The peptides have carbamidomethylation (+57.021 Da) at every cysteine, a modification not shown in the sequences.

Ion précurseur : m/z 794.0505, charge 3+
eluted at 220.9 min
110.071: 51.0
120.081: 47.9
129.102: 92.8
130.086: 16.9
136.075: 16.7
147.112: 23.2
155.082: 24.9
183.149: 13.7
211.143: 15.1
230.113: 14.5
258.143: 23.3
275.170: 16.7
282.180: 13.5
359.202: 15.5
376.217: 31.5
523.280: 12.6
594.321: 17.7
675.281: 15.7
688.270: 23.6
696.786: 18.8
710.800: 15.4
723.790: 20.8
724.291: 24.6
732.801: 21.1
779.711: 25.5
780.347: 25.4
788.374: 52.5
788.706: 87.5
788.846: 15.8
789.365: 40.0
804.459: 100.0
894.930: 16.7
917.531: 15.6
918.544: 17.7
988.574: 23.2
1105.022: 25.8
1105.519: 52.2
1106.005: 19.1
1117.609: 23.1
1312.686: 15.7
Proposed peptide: (carb)-KGDTFSCMVGHEALPLAFTQK
Match confidence: confident
Modifications: carbamylation on the N-terminus
Formula: C104H162N28O32S2
Mass error: -2.3 ppm
Explained intensity: 78%
Cleavages seen: 11 of 20
Protein: Immunoglobulin heavy constant alpha 1 (IGHA1, P01876)
Organism: Homo sapiens
Neutral mass: 2379.130 Da
Residues the ladder does not order: G2-F5, S6-H11, P15-L16
Fragment ions:
147.112	y1 +K
275.170	y2 +Q
376.217	y3 +T
523.280	y4 +F
594.321	y5 +A
804.459	y7 +PL
917.531	y8 +L
988.574	y9 +A
1117.609	y10 +E
894.930	y16(2+)
1105.022	y20(2+)
696.786	b12(2+)
788.846	b14(2+) +AL
129.102	y1-H2O
130.086	y1-NH3
258.143	y2-NH3
688.270	b12-NH3(2+)
723.790	b13-NH3(2+)
788.374	parent-NH3(3+)
183.149	int(LP-CO)
211.143	int(LP)
230.113	int(TQ)
282.180	int(ALP)
110.071	H immonium
120.081	F immonium
724.291	b13-NH3(2+) iso1
788.706	parent-NH3(3+) iso1
1105.519	y20(2+) iso1

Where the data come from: Taxonomy: Homo sapiens. Digestion enzyme: trypsin. The technique used to fragment the peptides was HCD.